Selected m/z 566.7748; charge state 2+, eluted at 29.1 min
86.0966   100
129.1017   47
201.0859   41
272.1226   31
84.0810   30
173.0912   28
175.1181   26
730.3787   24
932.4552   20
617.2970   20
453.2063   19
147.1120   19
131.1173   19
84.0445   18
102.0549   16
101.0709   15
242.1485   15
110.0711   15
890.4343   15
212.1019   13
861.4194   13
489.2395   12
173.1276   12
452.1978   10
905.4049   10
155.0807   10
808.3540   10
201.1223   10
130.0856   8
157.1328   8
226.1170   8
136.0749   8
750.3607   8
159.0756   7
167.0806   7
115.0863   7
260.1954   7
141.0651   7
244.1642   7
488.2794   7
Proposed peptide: AEAMLQQADR (0.99)
Monoisotopic mass: 1131.5343 Da
Share of listed intensity explained: 54%
Cleavages seen: 6 of 9
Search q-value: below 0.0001
Protein: Plastin-3 (PLS3, A0A671X3I5)
Order taken from the database: A1-E2, Q7-D9
Peak annotations:
y1 +R	175.1181
y4 +QAD	489.2395
y5 +Q	617.2970
y6 +L	730.3787
y7 +M	861.4194
y8 +A	932.4552
b2 +AE	201.0859
b3 +A	272.1226
a2	173.0912
int. LQ	242.1485
immonium E-H2O	84.0445
immonium L/I	86.0966
immonium Q	101.0709
immonium E	102.0549

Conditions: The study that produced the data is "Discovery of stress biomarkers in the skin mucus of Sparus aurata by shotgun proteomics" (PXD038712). The sample derives from Sparus aurata. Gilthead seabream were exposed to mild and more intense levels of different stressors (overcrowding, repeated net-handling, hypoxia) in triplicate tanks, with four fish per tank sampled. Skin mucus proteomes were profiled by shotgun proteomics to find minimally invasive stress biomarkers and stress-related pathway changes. Recorded for this sample: material: skin mucus; treatment: hypoxia. Protein cleavage by trypsin. The mass spectrometer used for acquisition was Q Exactive.